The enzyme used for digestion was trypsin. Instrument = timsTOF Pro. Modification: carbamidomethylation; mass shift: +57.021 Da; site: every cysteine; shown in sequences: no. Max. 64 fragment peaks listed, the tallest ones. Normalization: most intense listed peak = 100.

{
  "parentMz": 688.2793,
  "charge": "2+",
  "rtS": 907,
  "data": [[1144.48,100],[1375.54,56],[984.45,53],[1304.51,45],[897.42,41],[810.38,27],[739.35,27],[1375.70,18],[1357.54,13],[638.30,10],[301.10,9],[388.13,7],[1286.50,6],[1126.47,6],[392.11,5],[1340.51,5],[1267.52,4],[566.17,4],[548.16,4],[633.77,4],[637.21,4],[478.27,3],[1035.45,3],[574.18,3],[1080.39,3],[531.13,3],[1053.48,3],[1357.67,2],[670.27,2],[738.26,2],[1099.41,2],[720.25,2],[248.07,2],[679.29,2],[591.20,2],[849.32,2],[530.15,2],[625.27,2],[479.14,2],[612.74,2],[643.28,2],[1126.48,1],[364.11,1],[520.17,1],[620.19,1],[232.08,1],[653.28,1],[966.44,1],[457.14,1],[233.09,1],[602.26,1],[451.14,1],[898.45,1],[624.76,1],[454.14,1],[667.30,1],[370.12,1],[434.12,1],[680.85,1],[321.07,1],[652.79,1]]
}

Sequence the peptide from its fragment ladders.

With a charge of 2+, the precursor at m/z 688.2793 amounts to 1374.544 Da as a neutral molecule.

y series, read from the C-terminus, beginning at water plus a proton (19.018):
y 478.27: +459.25 = a gap (residues unknown)
y 638.30: +160.03 = C(+57.02)
y 739.35: +101.05 = T
y 810.38: +71.03 = A
y 897.42: +87.04 = S
y 984.45: +87.03 = S
y 1144.48: +160.03 = C(+57.02)
y 1304.51: +160.03 = C(+57.02)
Whole peptide (MH+) minus the last y ion: 71.04 = A

b ladder, starting at 1.007 for a proton, read from the N-terminus:
b 392.11: +391.10 = a gap (residues unknown)
b 479.14: +87.03 = S
b 566.17: +87.03 = S
b 637.21: +71.04 = A
b 738.26: +101.05 = T

From these steps alone: ACCSSATC<gap 459.25>.

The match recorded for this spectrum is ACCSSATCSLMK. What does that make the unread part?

The gap of 459.25 is SLMK, calculated 459.252.
The whole peptide comes to 1374.540 Da, against 1374.544 measured.

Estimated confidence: firm
Peak identities:
ion	m/z
y10	1144.48
p	1375.54
y9	984.45
y11	1304.51
y8	897.42
y7	810.38
y6	739.35
y5	638.30
y11-H2O	1286.50
y10-H2O	1126.47
b3	392.11
b5	566.17
b5-H2O	548.16
b6	637.21
y4	478.27
b10-H2O	1080.39
b7	738.26
b7-H2O	720.25
int. CS	248.07
b4	479.14
a3	364.11
y9-H2O	966.44
a4	451.14
int. CC	321.07